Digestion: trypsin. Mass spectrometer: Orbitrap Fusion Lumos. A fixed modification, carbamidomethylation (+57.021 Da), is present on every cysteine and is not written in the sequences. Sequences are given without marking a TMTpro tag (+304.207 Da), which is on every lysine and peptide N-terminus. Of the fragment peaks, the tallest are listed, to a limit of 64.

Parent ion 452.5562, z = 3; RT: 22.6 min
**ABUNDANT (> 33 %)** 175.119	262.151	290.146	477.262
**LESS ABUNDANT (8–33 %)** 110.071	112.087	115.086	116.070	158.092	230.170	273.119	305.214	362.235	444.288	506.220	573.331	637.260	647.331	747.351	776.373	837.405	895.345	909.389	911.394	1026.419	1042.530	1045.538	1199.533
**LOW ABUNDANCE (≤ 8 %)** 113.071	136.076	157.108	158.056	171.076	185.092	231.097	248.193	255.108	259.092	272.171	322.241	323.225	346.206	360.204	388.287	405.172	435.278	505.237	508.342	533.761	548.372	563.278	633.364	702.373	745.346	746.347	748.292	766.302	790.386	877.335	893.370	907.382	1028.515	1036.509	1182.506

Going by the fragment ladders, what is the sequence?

A precursor at m/z 452.5562 with charge 3+ means a neutral mass of 1354.647 Da.

y series, read from the C-terminus, beginning at water plus a proton (19.018):
y1 175.119: +156.101 = R
y2 290.146: +115.027 = D
y3 405.172: +115.026 = D
y4 506.220: +101.048 = T
y5 637.260: +131.040 = M
y6 766.302: +129.042 = E
y7 895.345: +129.043 = E
Intact peptide (MH+) less the final y ion: 460.31 = R with the terminal +304.21

Assigned peptide REEMTDDR, theoretical mass 1354.647 Da.

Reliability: 0.99
Fragment annotation:
* 175.119 = y1
* 290.146 = y2
* 405.172 = y3
* 506.220 = y4
* 637.260 = y5
* 766.302 = y6
* 895.345 = y7
* 360.204 = b3(2+)
* 533.761 = b6(2+)
* 157.108 = y1-H2O
* 158.092 = y1-NH3
* 273.119 = y2-NH3
* 748.292 = y6-H2O
* 877.335 = y7-H2O
* 573.331 = b2-NH3
* 702.373 = b3-NH3
* 231.097 = internal EE-CO
* 259.092 = internal EE
* 112.087 = immonium R-NH3
* 305.214 = tag ion